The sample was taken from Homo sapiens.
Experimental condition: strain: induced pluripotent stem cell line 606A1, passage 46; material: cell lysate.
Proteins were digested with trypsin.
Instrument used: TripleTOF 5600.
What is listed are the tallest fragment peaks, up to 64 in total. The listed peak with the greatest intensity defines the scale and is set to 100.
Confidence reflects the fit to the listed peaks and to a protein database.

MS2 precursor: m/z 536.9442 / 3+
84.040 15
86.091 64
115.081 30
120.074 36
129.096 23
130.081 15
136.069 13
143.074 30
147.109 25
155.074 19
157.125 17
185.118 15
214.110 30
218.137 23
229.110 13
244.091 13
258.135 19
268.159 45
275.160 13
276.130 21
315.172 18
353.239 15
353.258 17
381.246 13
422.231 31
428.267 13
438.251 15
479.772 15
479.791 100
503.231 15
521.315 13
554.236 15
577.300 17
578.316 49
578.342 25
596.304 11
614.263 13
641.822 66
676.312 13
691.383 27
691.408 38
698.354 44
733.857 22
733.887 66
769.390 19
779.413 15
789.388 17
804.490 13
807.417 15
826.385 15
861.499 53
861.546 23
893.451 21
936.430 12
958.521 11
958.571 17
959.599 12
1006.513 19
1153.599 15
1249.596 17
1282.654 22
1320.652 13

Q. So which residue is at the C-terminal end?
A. Lysine (K)

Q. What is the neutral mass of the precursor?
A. M = (m/z − 1.00728) × 3 = 1607.811 Da.

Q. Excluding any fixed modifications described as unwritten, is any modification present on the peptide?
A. None.

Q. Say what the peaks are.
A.
* 779.413 = y6
* 893.451 = y7
* 1006.513 = y8
* 1153.599 = y9
* 577.300 = y9²⁺
* 1282.654 = y10
* 641.822 = y10²⁺
* 698.354 = y11²⁺
* 733.887 = y12²⁺
* 769.390 = y13²⁺

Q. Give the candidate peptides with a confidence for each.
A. AAALEFLNRFEEAK
Match probability: 99%
Other possibilities: -

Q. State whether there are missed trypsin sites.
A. No cut occurred after R9, so the count is 1.

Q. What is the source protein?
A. Stress-induced-phosphoprotein 1 (STIP1, P31948), residues 79 to 92.